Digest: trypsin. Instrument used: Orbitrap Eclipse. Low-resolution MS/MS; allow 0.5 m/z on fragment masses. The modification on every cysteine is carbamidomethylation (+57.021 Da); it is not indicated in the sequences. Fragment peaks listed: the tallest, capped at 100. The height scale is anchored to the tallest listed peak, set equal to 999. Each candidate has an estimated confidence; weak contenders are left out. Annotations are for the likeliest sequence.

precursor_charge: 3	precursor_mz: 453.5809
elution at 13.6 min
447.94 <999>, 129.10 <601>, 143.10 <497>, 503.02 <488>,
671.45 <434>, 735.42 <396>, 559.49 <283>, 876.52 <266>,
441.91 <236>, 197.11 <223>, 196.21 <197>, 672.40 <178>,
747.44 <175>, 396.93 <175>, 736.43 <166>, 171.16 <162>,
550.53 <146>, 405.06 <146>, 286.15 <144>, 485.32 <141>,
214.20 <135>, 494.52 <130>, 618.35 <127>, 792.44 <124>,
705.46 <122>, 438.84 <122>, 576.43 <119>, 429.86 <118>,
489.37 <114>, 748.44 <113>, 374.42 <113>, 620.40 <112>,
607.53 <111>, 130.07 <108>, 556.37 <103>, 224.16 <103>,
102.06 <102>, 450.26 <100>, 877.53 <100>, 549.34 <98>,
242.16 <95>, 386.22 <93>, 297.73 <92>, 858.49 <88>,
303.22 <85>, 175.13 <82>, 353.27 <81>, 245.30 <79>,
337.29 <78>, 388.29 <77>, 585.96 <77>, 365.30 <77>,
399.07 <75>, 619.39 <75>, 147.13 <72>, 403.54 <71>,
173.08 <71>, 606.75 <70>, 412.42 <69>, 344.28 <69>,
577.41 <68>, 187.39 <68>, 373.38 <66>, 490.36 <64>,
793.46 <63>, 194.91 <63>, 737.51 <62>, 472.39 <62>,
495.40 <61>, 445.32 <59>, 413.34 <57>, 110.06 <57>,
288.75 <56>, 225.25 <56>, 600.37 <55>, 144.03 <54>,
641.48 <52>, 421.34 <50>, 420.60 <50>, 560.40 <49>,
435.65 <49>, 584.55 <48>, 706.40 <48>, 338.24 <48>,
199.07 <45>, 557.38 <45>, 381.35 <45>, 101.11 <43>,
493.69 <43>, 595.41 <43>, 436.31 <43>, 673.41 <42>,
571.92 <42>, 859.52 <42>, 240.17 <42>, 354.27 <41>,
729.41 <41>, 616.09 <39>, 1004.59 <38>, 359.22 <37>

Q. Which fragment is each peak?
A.
- 147.13: y1
- 489.37: y4
- 618.35: y5
- 747.44: y6
- 876.52: y7
- 438.84: y7^2
- 1004.59: y8
- 503.02: y8^2
- 559.49: y9^2
- 616.09: y10^2
- 242.16: b2
- 129.10: y1-H2O
- 550.53: y9-H2O^2
- 224.16: b2-H2O
- 337.29: b3-H2O
- 297.73: b5-H2O^2
- 101.11: a1
- 214.20: a2
- 374.42: y3 or y6^2
- 405.06: b10^3 or y10-H2O^3
- 447.94: precursor-H2O^3
- 877.53: y7 isotope

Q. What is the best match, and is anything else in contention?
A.
  QIIKEEEDRAK, firm

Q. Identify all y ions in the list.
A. y1, y4, y5, y6, y7, y8, y9 and y10.